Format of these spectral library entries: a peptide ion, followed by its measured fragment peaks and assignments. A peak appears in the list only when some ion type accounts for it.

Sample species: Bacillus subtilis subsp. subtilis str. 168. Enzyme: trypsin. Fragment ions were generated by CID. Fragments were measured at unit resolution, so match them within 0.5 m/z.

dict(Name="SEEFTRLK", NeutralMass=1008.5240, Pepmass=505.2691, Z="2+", productMz=[189.1,217.0,260.2,346.1,397.4,416.3,461.8,493.2,496.5,517.4,518.3,664.5,665.5,750.4,775.5,793.5,794.5,863.4], height=[27,50,16,22,54,23,17,15,100,38,15,93,37,25,14,87,46,31], assignment=["a2","b2","y2","b3","y6²⁺","y3","y7²⁺","b4","precursor-H2O²⁺","y4","y4 iso1","y5","y5 iso1","b6","y6-H2O","y6","y6 iso1","b7"])
Confidence: very strong